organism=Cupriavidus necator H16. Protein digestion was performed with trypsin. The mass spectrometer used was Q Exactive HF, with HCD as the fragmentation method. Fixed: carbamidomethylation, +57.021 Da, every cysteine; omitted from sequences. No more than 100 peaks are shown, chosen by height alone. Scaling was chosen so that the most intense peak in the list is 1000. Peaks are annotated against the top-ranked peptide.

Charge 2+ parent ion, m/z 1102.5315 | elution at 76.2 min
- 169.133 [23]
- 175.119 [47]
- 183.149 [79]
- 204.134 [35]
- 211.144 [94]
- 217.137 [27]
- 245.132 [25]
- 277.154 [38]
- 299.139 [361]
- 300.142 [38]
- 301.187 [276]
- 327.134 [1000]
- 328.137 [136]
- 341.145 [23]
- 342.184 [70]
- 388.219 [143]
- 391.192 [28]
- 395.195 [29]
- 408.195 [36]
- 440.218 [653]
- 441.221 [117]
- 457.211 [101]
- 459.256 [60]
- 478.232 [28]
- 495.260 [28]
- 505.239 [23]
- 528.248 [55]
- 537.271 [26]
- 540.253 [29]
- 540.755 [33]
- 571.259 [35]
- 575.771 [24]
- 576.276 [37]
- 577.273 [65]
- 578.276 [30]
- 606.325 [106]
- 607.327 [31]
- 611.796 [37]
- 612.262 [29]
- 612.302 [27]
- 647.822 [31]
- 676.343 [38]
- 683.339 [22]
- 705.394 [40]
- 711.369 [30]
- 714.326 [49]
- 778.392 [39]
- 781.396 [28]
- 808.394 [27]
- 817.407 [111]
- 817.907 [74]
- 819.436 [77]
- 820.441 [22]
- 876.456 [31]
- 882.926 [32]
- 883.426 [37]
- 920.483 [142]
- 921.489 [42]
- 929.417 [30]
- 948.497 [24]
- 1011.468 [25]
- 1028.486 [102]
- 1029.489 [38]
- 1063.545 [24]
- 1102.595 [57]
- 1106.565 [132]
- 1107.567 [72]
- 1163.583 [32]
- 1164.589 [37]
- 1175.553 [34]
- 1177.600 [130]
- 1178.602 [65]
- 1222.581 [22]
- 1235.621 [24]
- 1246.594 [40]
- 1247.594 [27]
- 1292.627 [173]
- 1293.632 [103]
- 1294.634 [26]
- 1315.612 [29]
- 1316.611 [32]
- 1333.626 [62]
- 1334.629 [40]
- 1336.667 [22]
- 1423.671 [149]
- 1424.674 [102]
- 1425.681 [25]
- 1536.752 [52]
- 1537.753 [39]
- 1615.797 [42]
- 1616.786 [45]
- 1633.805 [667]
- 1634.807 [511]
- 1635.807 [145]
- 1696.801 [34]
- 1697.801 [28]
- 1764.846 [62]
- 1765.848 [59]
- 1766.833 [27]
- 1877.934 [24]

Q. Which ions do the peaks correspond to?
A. 183.149 = internal PL-CO | 204.134 = y2 | 211.144 = internal PL | 217.137 = internal LM-CO | 245.132 = internal LM | 277.154 = internal YL | 299.139 = a2 | 300.142 = a2 iso1 | 301.187 = y3 | 327.134 = b2 | 328.137 = b2 iso1 | 342.184 = internal LMP | 388.219 = y4 | 408.195 = internal YLM | 440.218 = b3 | 441.221 = b3 iso1 | 457.211 = internal PLMD | 459.256 = y5 | 528.248 = internal PLMDA | 571.259 = b4 | 606.325 = y6 | 607.327 = y6 iso1 | 705.394 = y7 | 714.326 = internal PLMDAW | 781.396 = b6 | 808.394 = y15-H2O++ | 817.407 = y15++ | 817.907 = y15++ iso1 | 819.436 = y8 | 820.441 = y8 iso1 | 882.926 = y16++ | 883.426 = y16++ iso1 | 920.483 = y9 | 921.489 = y9 iso1 | 1106.565 = y10 | 1107.567 = y10 iso1 | 1177.600 = y11 | 1178.602 = y11 iso1 | 1292.627 = y12 | 1293.632 = y12 iso1 | 1294.634 = y12 iso2 | 1423.671 = y13 | 1424.674 = y13 iso1 | 1425.681 = y13 iso2 | 1536.752 = y14 | 1537.753 = y14 iso1 | 1615.797 = y15-H2O | 1616.786 = y15-NH3 | 1633.805 = y15 | 1634.807 = y15 iso1 | 1635.807 = y15 iso2 | 1764.846 = y16 | 1765.848 = y16 iso1 | 1877.934 = y17

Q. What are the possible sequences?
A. YYLMPLMDAWTNVFASPGK
Est. probability: 99%
Close rivals: none found

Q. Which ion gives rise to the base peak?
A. m/z 327.134 is labelled b2, which refers to the first 2 residues (YY), charge 1+.

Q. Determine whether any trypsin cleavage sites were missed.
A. No, none.

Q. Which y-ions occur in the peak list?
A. y2, y3, y4, y5, y6, y7, y8, y9, y10, y11, y12, y13, y14, y15, y16 and y17.

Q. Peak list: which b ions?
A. b2, b3, b4 and b6.